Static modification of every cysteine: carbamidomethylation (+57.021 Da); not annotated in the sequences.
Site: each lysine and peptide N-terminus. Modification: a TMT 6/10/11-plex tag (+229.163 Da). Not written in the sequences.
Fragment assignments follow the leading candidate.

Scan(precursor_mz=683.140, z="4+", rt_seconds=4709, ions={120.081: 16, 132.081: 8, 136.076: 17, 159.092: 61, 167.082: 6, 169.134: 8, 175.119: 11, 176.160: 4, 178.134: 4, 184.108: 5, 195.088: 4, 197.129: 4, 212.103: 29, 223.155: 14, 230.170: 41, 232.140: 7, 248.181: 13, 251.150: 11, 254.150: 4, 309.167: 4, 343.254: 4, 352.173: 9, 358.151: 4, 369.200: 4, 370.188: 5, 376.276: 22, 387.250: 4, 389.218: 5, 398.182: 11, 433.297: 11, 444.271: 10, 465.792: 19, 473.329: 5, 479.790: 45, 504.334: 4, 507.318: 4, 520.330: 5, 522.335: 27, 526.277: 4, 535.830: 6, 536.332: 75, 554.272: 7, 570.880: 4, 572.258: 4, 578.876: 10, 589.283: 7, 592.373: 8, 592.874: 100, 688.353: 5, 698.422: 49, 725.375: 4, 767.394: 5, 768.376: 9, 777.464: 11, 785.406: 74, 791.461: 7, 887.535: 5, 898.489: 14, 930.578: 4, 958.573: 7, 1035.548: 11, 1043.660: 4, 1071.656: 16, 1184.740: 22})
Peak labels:
| m/z | ion |
|---|---|
| 136.076 | imm. Y |
| 159.092 | imm. W |
| 169.134 | internal PV-CO |
| 175.119 | y1 |
| 184.108 | internal PN-CO |
| 195.088 | internal HG |
| 197.129 | internal PV |
| 212.103 | internal PN |
| 223.155 | internal LH-CO |
| 230.170 | tag ion |
| 232.140 | y2 |
| 251.150 | internal LH |
| 254.150 | internal PVG |
| 352.173 | y3-NH3 |
| 358.151 | internal GYH |
| 369.200 | y3 |
| 387.250 | b3^2+ |
| 398.182 | internal PNW |
| 444.271 | b4^2+ |
| 479.790 | b5^2+ |
| 536.332 | b6^2+ |
| 554.272 | internal PVGYH |
| 572.258 | y5-NH3 |
| 589.283 | y5 |
| 592.874 | b7^2+ |
| 688.353 | y6 |
| 698.422 | b9^2+ |
| 768.376 | y7-NH3 |
| 785.406 | y7 |
| 791.461 | b10^2+ |
| 887.535 | b4 |
| 898.489 | y8 |
| 930.578 | a5 |
| 958.573 | b5 |
| 1035.548 | y9 |
| 1043.660 | a6 |
| 1071.656 | b6 |
| 1184.740 | b7 |
Peptide candidates:
  GKENALLPNWLHLPVGYHGR, probability 99%
Theoretical neutral mass: 2728.5331 Da | Matched intensity: 77% | Bonds covered: 15 of 19 | Protein match: Fumarylacetoacetase (Fah, P35505) | Protein positions: 143-162 | Protein's organism: Mus musculus | Order not shown by the fragments: G1-E3, P8-N9, G16-Y17

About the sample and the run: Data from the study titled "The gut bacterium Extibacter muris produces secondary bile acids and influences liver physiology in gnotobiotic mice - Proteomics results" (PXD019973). Organism(s): Mus musculus. Experimental condition: material: liver. Protease: trypsin. Instrument = Q Exactive HF.